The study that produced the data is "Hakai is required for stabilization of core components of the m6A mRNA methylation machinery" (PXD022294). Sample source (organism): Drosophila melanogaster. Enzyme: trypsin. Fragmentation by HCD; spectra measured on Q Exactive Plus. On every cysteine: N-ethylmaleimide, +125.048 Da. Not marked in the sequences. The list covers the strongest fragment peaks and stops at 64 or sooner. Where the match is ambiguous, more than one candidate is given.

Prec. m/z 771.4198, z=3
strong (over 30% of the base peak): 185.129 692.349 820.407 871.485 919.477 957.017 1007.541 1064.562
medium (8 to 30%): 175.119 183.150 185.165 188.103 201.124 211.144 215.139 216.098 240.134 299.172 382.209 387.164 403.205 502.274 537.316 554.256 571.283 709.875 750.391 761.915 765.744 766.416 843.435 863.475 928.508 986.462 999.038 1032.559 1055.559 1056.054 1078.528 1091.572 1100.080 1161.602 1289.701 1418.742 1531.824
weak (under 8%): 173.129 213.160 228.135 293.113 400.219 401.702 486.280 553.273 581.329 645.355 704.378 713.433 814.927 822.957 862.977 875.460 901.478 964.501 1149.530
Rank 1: LANTGNPIIEKEIVQW[Trp->Kynurenin]VNNR
Estimated probability: 90%
Modified residues: oxidation to kynurenine on W16
Chemical formula: C101H166N30O32
Calculated monoisotopic mass: 2311.2284 Da
Error: +3.9 ppm
Bonds covered: 18 of 19
Precursor neutral mass: 2311.238 Da
Residues whose order the peaks leave open: none
Fragment annotation: {"871.485": "y14(2+)", "1064.562": "y18(2+)", "820.407": "y6", "957.017": "y16(2+)", "919.477": "y7", "185.129": "b2", "692.349": "y5", "1007.541": "y17(2+)", "1100.080": "y19(2+)", "502.274": "y4", "1161.602": "y9", "1056.054": "y18-NH3(2+)", "928.508": "y15(2+)", "403.205": "y3", "766.416": "y12(2+)", "1032.559": "y8", "216.098": "internal-NT", "299.172": "b3", "1418.742": "y11", "554.256": "b6-NH3", "1289.701": "y10", "765.744": "parent-NH3(3+)", "211.144": "internal-PI", "1531.824": "y12", "175.119": "y1", "709.875": "y11(2+)", "188.103": "internal-NT-CO", "387.164": "internal-NTGN", "571.283": "b6", "1091.572": "y19-NH3(2+)", "183.150": "internal-PI-CO", "382.209": "b4-H2O", "185.165": "internal-IV-CO", "1055.559": "y18-H2O(2+)", "228.135": "internal-VQ", "400.219": "b4", "862.977": "y14-NH3(2+)", "645.355": "y10(2+)", "213.160": "internal-IV", "553.273": "b6-H2O", "822.957": "y13(2+)"}